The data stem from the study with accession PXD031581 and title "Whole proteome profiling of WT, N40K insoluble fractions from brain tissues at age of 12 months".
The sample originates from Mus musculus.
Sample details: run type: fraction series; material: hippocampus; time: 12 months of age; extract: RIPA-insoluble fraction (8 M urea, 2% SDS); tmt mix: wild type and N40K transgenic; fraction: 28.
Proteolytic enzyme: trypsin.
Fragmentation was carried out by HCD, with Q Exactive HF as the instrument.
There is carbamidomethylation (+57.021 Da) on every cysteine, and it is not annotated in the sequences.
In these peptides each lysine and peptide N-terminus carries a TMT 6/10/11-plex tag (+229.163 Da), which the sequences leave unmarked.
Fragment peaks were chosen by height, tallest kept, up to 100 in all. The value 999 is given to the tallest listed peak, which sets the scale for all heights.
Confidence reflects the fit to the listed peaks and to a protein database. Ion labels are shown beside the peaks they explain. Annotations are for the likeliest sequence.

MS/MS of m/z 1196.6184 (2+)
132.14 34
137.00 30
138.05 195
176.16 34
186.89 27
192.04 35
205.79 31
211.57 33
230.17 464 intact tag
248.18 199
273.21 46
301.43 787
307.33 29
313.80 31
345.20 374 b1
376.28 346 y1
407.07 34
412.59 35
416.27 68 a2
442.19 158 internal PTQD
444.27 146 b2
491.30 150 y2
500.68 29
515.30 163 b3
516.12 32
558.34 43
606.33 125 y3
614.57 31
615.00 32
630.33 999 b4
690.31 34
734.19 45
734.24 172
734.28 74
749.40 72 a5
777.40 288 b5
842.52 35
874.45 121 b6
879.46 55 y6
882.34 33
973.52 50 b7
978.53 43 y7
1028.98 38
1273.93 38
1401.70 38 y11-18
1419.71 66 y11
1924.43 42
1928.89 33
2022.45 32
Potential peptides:
1. DVADFPVPTQDVTTADDK (0.99)
Mods: only the fixed ones
Chemical formula: C99[13C]8H168N22[15N]2O37
Theoretical neutral mass: 2391.2211 Da
Explained intensity: 62%
Backbone bonds with an ion: 12 of 17
Protein: RalBP1-associated Eps domain-containing protein 2 (Reps2, Q80XA6)
Protein's organism: Mus musculus
Neutral mass: 2391.222 Da
Stretches of unproven order: P8-D11, T13-A15